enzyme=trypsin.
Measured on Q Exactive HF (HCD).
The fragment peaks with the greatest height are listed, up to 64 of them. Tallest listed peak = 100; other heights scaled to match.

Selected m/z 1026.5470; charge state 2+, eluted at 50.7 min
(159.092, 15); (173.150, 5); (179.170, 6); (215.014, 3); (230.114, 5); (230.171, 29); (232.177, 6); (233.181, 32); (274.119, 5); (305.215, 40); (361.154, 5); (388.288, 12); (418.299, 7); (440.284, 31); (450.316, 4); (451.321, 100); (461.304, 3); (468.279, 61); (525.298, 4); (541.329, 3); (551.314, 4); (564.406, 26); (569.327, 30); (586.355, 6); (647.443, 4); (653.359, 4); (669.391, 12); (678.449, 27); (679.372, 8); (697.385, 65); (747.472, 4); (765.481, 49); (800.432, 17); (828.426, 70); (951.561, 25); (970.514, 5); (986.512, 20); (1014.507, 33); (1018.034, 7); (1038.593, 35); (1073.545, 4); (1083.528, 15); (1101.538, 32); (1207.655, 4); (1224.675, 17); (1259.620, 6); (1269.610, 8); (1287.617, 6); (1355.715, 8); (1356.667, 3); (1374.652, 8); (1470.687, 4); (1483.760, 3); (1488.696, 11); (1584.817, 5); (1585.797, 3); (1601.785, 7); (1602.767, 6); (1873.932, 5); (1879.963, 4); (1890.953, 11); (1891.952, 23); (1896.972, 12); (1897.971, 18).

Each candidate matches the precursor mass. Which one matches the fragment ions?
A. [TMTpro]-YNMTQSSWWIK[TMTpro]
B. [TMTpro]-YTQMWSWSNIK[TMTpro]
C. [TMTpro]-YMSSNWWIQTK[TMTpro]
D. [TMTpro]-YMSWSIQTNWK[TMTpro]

B, namely [TMTpro]-YTQMWSWSNIK[TMTpro].

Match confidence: 0.99
Annotated peaks: 451.321 [y1] | 828.426 [b4] | 697.385 [b3] | 468.279 [b1] | 765.481 [y4] | 305.215 [tag ion] | 1038.593 [y6] | 1014.507 [b5] | 1101.538 [b6] | 440.284 [a1] | 569.327 [b2] | 678.449 [y3] | 564.406 [y2] | 951.561 [y5] | 986.512 [a5] | 800.432 [a4] | 1224.675 [y7] | 159.092 [imm. W] | 1083.528 [b6-18] | 669.391 [a3] | 1488.696 [b9] | 1269.610 [b7-18] | 1374.652 [b8] | 679.372 [b3-18] | 1355.715 [y8] | 1601.785 [b10] | 1018.034 [parent-17^2+] | 1287.617 [b7] | 1259.620 [a7] | 1584.817 [y10] | 230.114 [internal TQ] | 361.154 [internal TQM] | 274.119 [internal WS] | 747.472 [y4-18] | 551.314 [b2-18] | 1073.545 [a6] | 1470.687 [b9-18] | 1207.655 [y7-17] | 1483.760 [y9] | 541.329 [a2]